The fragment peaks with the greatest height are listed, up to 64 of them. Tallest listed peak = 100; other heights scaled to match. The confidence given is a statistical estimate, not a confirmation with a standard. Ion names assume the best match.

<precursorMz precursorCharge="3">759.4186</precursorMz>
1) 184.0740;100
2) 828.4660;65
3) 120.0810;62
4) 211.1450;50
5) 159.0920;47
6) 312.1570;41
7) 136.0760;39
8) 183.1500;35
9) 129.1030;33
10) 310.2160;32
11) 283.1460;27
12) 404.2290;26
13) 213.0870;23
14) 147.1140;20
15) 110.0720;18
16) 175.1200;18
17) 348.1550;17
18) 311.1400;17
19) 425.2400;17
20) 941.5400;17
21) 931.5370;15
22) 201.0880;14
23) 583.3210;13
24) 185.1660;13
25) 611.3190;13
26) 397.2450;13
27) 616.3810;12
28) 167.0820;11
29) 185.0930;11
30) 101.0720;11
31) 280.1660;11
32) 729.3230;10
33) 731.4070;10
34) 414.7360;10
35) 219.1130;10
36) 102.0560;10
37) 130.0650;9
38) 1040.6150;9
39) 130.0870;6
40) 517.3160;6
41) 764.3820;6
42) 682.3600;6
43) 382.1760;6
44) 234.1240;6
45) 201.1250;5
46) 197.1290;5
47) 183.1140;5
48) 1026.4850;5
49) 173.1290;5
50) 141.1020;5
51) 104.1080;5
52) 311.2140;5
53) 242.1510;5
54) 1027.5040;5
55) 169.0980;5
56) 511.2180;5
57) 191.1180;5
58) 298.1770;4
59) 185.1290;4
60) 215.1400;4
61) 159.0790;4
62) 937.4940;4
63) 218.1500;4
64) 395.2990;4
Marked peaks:
- 102.06: Imm-E
- 120.08: Imm-F
- 129.10: y1-H2O
- 130.09: y1-NH3
- 136.08: Imm-Y
- 147.11: y1
- 159.09: Imm-W
- 201.13: y2-NH3
- 218.15: y2
- 280.17: int PSL-H2O
- 283.15: a2
- 298.18: int PSL
- 311.14: b2
- 312.16: int PDV
- 348.16: int FAE
- 382.18: b3
- 404.23: y3
- 414.74: y7++
- 425.24: int VIPD
- 511.22: b4
- 517.32: y4
- 611.32: int PDVLW
- 616.38: y5
- 682.36: int PDVLWA
- 729.32: b6
- 731.41: y6
- 828.47: y7
- 941.54: y8
- 1026.49: b9
- 1040.62: y9
Shortlist:
1. YFAEFAPSLPLVIPDVLWAK [0.99]
Modified residues: none
Elemental formula: C114H166N22O27
Mass error: +2.1 ppm
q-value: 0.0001
Measured neutral mass: 2275.234 Da
Stretches of unproven order: Y1-F2, F5-A6, P7-L9, P10-L11

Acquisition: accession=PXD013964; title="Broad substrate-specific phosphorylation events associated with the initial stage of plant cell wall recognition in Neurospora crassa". The sample derives from Neurospora crassa. The sample: strain: FGSC 2489; genotype: wild type; medium: Vogel's salts, pre-grown on 2% sucrose; treatment: D-xylose; dose: 2 mM; time: 2 minute. The sample was digested using trypsin. Instrument of acquisition: Q Exactive.